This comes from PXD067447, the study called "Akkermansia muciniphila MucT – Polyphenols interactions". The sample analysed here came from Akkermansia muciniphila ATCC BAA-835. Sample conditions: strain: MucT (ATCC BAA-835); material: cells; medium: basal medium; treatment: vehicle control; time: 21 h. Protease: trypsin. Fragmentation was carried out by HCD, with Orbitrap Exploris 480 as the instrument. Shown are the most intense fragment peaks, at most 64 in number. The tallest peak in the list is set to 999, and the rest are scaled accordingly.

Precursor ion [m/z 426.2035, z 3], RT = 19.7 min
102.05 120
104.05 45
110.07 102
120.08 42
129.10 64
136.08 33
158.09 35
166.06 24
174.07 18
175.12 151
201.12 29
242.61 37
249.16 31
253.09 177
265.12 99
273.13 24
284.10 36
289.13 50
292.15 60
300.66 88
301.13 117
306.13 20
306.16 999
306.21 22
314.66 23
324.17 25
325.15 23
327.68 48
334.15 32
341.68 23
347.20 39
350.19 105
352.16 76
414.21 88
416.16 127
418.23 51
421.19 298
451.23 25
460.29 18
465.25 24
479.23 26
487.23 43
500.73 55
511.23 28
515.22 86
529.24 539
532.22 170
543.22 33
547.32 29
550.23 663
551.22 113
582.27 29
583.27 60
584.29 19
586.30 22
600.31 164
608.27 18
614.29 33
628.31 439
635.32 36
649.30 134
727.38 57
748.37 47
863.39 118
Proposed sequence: LYHDVVEDMR
Assignment confidence: confident, 99%
Next best: none
Mods: none
Chemical formula: C55H85N15O18S
Theoretical neutral mass: 1275.5918 Da
Precursor error: -2.4 ppm
Intensity explained: 81%
Bond coverage: 9 of 9
Source protein: Phosphoribosylformylglycinamidine cyclo-ligase (Amuc_0457, B2UNI3)
Stretches of unproven order: none
Fragment matches: {"102.05": "E immonium", "104.05": "M immonium", "110.07": "H immonium", "136.08": "Y immonium", "158.09": "y1-NH3", "175.12": "y1", "249.16": "a2", "253.09": "HD internal", "265.12": "b4++", "273.13": "YH-CO internal", "289.13": "y2-NH3", "301.13": "YH internal", "306.16": "y2", "314.66": "b5++", "325.15": "y5++", "352.16": "HDV internal", "414.21": "b3", "416.16": "YHD internal", "421.19": "y3", "451.23": "HDVV internal", "500.73": "y8++", "511.23": "b4-H2O", "515.22": "YHDV internal", "529.24": "b4", "532.22": "y4-H2O", "550.23": "y4", "582.27": "y9++", "600.31": "a5", "628.31": "b5", "649.30": "y5", "727.38": "b6", "748.37": "y6", "863.39": "y7"}